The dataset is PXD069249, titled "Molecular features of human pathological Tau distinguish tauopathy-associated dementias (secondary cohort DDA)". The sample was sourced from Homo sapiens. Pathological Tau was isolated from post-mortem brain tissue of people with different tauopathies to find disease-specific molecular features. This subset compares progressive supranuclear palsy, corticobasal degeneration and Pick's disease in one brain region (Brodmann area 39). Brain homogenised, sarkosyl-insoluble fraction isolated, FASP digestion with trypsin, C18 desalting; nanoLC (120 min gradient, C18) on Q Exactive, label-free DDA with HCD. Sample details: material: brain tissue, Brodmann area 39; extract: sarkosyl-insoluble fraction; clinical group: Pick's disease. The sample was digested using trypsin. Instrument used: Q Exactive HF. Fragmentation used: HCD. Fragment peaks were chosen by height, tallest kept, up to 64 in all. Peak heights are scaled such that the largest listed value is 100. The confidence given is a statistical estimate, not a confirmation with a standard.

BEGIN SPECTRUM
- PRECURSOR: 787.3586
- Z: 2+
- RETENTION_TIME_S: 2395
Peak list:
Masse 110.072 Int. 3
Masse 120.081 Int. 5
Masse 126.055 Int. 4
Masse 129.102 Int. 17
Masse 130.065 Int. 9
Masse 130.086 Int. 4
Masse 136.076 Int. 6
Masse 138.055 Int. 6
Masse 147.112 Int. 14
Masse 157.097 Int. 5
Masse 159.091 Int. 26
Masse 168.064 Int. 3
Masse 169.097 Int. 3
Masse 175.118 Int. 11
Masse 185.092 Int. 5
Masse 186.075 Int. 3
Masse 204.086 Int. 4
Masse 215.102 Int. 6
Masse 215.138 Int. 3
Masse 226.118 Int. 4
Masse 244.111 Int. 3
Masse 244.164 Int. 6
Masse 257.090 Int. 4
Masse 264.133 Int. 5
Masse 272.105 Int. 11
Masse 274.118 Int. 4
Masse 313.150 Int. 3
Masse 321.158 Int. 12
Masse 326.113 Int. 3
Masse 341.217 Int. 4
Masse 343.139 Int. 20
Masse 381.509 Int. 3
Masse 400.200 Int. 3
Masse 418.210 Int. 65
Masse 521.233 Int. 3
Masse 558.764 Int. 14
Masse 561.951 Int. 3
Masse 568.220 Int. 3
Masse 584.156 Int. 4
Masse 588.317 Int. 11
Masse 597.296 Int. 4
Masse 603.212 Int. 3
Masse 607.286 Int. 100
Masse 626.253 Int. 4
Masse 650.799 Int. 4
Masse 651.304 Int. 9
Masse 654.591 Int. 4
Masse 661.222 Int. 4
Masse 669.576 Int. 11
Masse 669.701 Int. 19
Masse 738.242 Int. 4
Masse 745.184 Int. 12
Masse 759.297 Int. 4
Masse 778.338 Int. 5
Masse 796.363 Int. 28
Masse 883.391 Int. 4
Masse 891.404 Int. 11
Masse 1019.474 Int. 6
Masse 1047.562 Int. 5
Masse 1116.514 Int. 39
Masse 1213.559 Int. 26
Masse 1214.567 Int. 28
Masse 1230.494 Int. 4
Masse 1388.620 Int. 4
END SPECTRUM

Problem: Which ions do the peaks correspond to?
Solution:
y1 147.112
y2 321.158
y3 418.210
y5 588.317
y7 891.404
y9 1116.514
y9^2+ 558.764
y10 1213.559
y10^2+ 607.286
y11^2+ 650.799
b2 274.118
y1-H2O 129.102
y1-NH3 130.086
y3-H2O 400.200
b3-H2O 343.139
internal SP-CO 157.097
internal SP 185.092
internal PQ 226.118
internal PC(+71.04)-CO 244.111
internal PC(+71.04) 272.105
immonium W 159.091
y10 isotope 1214.567

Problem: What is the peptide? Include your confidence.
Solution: WSSPPQC(+71.04)EGLPC(+71.04)K
Confidence: 99%